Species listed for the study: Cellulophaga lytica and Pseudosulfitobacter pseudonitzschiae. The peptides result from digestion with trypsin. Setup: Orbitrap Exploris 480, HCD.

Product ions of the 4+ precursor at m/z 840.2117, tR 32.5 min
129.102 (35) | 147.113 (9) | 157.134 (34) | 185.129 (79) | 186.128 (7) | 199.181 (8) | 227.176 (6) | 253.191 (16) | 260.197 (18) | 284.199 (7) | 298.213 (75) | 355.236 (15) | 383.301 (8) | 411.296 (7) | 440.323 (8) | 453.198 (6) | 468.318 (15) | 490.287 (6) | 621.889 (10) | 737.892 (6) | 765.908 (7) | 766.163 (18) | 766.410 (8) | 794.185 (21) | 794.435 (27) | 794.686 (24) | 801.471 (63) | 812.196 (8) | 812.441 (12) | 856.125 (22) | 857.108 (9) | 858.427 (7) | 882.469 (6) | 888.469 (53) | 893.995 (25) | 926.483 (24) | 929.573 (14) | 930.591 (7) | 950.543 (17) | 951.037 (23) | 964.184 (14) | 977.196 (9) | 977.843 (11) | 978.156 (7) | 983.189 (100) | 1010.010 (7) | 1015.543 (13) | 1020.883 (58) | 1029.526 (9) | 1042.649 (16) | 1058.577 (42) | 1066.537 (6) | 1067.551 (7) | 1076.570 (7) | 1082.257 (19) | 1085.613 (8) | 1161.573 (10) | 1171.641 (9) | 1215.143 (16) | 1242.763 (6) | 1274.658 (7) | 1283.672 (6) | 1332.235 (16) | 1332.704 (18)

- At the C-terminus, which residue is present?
  Lysine (K)

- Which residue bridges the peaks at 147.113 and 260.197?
  Gap: 113.084 | Match: leucine or isoleucine (L/I) | Residue mass: 113.084

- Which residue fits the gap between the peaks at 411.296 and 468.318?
  For a gap of 57.022, the match is glycine (G), with residue mass 57.021.

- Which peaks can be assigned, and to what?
  147.113: y1
260.197: y2
490.287: y4
801.471: y7
1042.649: y9
1242.763: y11
621.889: y11++
893.995: y16++
950.543: y17++
1085.613: y20++
1171.641: y22++
1283.672: y24++
856.125: y24+++
888.469: y25+++
926.483: y26+++
964.184: y27+++
983.189: y28+++
1020.883: y29+++
765.908: y29++++
1058.577: y30+++
794.185: y30++++
1082.257: y31+++
185.129: b2
298.213: b3
411.296: b4
468.318: b5
929.573: b9
1215.143: b24++
129.102: y1-H2O
1274.658: y24-H2O++
157.134: a2
383.301: a4
440.323: a5
199.181: internal LL-CO
227.176: internal LL
284.199: internal LLG
355.236: internal ALLG
766.163: y29++++ M+1
766.410: y29++++ M+2
794.435: y30++++ M+1
794.686: y30++++ M+2
951.037: y17++ M+1

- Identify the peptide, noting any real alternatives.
  IALLGINPHSGDNGVIGKEDDTVLKPTITELK
Confidence: 99%